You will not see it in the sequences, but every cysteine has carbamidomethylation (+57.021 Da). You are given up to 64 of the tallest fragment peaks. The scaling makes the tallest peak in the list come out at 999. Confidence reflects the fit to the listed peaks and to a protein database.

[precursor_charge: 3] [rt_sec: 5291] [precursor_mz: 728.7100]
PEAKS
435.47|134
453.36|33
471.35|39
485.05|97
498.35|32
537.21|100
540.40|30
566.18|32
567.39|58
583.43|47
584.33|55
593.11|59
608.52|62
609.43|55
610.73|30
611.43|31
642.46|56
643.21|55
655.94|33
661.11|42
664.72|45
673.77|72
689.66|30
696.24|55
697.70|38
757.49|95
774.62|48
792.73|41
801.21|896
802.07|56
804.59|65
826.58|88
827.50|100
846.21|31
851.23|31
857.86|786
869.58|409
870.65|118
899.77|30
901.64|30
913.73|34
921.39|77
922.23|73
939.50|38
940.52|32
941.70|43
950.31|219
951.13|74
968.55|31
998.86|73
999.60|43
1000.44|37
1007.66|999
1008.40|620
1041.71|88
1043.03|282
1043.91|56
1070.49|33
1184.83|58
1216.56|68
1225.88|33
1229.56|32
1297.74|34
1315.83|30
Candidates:
#1 VADGQISTEVSEVPVAN(+0.98)DKPK 85%
#2 anything else 15%
Formula: C93H154N24O36
Calculated mass: 2183.0958 Da
Mass error: +5.7 ppm
Neutral mass: 2183.108 Da
Order not fixed by the main ion series: G4-Q5, T8-E9, S11-E12, P14-K21
Ions assigned: 869.58 y8, 435.47 y8++, 968.55 y9, 485.05 y9++, 1184.83 y11, 593.11 y11++, 642.46 y12++, 757.49 y14++, 801.21 y15++, 857.86 y16++, 950.31 y18++, 1007.66 y19++, 1043.03 y20++, 471.35 b5, 901.64 b9, 1216.56 b12, 1315.83 b13, 453.36 b5-H2O, 567.39 b6-NH3, 870.65 y8 13C

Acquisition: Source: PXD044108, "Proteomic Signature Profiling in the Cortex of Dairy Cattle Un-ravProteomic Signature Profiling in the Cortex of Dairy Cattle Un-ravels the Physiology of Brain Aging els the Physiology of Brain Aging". Origin (species): Bos taurus. Conditions of this sample: material: brain cortex; health: healthy; treatment: aged (16-24 years). enzyme=trypsin. Precursors were fragmented using CID; instrument: LTQ Orbitrap. Fragment masses are of low resolution, good to about 0.5 m/z.